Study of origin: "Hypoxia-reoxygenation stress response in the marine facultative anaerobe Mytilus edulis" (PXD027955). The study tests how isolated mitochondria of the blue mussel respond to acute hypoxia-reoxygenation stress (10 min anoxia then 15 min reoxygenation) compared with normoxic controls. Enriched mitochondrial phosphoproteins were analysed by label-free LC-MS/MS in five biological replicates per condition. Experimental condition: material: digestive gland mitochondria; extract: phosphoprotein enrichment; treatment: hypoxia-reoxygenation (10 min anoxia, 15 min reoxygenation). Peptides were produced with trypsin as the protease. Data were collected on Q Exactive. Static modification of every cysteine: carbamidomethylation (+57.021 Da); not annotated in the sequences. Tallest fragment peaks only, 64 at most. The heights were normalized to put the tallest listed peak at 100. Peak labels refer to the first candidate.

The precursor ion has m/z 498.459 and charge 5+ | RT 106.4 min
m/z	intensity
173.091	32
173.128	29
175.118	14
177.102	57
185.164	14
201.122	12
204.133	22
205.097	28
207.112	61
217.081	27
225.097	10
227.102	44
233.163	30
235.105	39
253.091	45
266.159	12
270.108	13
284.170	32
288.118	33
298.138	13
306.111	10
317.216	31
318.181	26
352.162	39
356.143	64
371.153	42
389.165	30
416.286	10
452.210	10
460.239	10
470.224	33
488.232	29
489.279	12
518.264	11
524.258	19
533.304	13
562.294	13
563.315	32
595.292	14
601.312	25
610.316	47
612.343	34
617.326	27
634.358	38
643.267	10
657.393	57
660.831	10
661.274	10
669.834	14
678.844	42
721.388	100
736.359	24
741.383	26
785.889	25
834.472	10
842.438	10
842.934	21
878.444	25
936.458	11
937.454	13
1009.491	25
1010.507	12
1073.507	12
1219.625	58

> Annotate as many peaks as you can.
284.170 [y2], 612.343 [y5], 741.383 [y6], 878.444 [y7], 1009.491 [y8], 1219.625 [y10], 610.316 [y10^2], 678.844 [y11^2], 736.359 [y12^2], 785.889 [y13^2], 524.258 [y13^3], 842.438 [y14^2], 173.091 [b2], 288.118 [b3], 389.165 [b4], 488.232 [b5], 601.312 [b6], 266.159 [y2-H2O], 669.834 [y11-H2O^2], 270.108 [b3-H2O], 371.153 [b4-H2O], 470.224 [b5-H2O], 460.239 [a5], 318.181 [internal-LGF], 352.162 [internal-VDH]

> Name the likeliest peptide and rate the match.
TADTVLGFIVDHPLMHETVQHK
Certainty: 99%
Further peaks fit a co-eluting peptide: SFAPEEISAM[Oxidation]VLGK (3+), giving 204.133 [y2], 235.105 [b2], 317.216 [y3], 416.286 [y4], 634.358 [y6], 721.388 [y7], 834.472 [y8]